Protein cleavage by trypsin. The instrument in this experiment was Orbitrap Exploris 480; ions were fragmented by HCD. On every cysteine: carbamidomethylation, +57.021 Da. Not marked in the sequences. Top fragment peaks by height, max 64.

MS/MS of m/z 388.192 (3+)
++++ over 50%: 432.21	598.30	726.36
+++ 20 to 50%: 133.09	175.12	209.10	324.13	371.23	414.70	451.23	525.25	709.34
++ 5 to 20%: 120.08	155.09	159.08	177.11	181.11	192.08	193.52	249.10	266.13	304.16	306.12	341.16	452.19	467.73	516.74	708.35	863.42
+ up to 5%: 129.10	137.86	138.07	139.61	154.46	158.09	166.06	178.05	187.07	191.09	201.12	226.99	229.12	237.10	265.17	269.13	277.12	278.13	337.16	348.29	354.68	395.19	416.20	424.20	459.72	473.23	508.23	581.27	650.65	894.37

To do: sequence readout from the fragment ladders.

For the precursor at m/z 388.192 in charge state 3+, the neutral mass is 1161.554 Da.

y series read C-terminus first; origin at water plus a proton (19.018):
y1 175.12: +156.10 = R
y2 304.16: +129.04 = E
y3 451.23: +147.07 = F
y4 598.30: +147.07 = F
y5 726.36: +128.06 = Q
y6 863.42: +137.06 = H
The whole peptide (MH+) lies 299.14 above the last y ion, matching a gap, not read here

Sequence with mass gaps: [299.14]HQFFER.

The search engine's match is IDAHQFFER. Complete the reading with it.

IDA accounts for the 299.14 gap (calc. 299.148).
Total: 1161.557 Da calculated, 1161.554 Da from the precursor.

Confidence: very strong
Fragment ions: y_1 175.12 | y_2 304.16 | y_3 451.23 | y_4 598.30 | y_5 726.36 | y_6 863.42 | y_6²⁺ 432.21 | y_7²⁺ 467.73 | y_8²⁺ 525.25 | b_2 229.12 | y_1-NH3 158.09 | y_4-NH3 581.27 | y_5-H2O 708.35 | y_5-NH3 709.34 | y_5-H2O²⁺ 354.68 | y_8-NH3²⁺ 516.74 | a_2 201.12 | DA-CO internal 159.08 | AH-CO internal 181.11 | DA internal 187.07 | AH internal 209.10 | HQ internal 266.13 | FE internal 277.12 | DAH internal 324.13 | AHQ internal 337.16 | DAHQ internal 452.19 | immonium F 120.08